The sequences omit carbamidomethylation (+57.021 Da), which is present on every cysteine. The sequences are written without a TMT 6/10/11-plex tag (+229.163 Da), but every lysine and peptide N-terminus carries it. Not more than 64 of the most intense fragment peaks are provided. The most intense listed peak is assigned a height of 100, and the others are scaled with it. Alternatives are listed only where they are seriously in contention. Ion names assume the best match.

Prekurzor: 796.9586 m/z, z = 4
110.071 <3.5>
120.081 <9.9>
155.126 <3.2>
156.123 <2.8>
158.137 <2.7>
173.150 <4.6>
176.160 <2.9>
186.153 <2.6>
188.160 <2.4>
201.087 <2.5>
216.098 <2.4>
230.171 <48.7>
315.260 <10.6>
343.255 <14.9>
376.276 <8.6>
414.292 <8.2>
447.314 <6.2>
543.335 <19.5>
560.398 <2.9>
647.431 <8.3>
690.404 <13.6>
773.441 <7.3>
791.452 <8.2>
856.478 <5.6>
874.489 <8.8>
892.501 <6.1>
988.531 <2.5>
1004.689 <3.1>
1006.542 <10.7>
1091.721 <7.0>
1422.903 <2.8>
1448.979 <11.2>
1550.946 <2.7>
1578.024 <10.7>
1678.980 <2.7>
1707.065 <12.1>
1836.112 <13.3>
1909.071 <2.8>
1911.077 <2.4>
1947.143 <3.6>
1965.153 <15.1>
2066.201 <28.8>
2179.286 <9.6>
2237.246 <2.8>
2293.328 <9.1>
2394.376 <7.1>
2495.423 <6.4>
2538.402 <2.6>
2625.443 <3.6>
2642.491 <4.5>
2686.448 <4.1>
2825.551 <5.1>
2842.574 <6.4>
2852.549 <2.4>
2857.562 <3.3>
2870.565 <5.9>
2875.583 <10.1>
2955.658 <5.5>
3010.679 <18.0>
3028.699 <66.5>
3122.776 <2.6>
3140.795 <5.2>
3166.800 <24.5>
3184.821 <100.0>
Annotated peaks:
y1 376.276
y2 447.314
y3 560.398
y4 647.431
y5 1004.689
y6 1091.721
y7 1448.979
y8 1578.024
y9 1707.065
y10 1836.112
y11 1965.153
y12 2066.201
y13 2179.286
y14 2293.328
y15 2394.376
y16 2495.423
y17 2642.491
y19 2842.574
b1 343.255
b2 414.292
b3 543.335
b4 690.404
b5 791.452
b6 892.501
b7 1006.542
b16 2538.402
b17 2625.443
y11-H2O 1947.143
y19-NH3 2825.551
b5-H2O 773.441
b6-H2O 874.489
b7-H2O 988.531
a1 315.260
parent 3184.821
internal AE 201.087
internal TN 216.098
Imm-F 120.081
cleaved tag 230.171
Sequence: IAEFTTNLTEEEEKSKSLAK
Chance of being right: 0.99
Modified residues: only the fixed ones
Formula: C130[13C]16H242N28[15N]4O45
Theoretical neutral mass: 3183.8050 Da
Precursor neutral mass: 3183.805 Da
Stretches of unproven order: none

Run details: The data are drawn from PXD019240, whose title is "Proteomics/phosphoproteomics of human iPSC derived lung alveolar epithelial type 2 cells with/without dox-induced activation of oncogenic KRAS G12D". The biological material was derived from Homo sapiens. Recorded for this sample: strain: iPSC line with NKX2-1 GFP and SFTPC tdTomato reporters; material: iPSC-derived alveolar epithelial type 2 cells; genotype: doxycycline-inducible KRAS G12D in AAVS1; extract: whole proteome; tmt mix: doxycycline vs vehicle. Proteins were proteolysed with trypsin. Which instrument? Q Exactive HF-X. The peak lists were processed by MaxQuant, which moves fragments of known charge to their 1+ m/z.